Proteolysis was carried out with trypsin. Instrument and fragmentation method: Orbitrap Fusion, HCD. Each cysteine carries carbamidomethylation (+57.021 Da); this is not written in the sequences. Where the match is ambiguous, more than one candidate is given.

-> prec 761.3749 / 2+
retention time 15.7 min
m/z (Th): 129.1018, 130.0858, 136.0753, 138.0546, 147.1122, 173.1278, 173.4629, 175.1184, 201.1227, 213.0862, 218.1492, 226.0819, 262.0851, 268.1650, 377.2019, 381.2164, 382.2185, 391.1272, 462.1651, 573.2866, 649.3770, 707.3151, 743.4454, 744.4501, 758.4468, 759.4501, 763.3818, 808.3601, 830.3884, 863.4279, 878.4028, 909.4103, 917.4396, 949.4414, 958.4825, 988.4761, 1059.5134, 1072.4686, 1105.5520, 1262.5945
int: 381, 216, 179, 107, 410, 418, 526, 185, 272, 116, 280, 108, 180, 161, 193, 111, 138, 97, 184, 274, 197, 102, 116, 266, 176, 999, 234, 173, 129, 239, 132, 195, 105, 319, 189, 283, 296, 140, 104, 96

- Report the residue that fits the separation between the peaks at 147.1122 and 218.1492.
  A residue mass of 71.0371, that of alanine (A), matches the observed gap of 71.0370.

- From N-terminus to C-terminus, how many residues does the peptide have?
  13 amino acid residues.

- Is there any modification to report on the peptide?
  No modifications to list.

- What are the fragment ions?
  129.10 is y1-18, 130.09 is y1-17, 147.11 is y1, 173.13 is a2, 201.12 is b2, 218.15 is y2, 573.29 is y5, 830.39 is y7, 958.48 is y8, 1105.55 is y9

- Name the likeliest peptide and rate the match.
  SIDTFKQEPEEAK
Confidence: confident
Other contenders: none

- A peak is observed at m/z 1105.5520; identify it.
  At m/z 1105.5520: y9, corresponding to the last 9 residues (FKQEPEEAK), charge 1+.

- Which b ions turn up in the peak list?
  b2.

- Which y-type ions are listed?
  y1, y2, y5, y7, y8 and y9.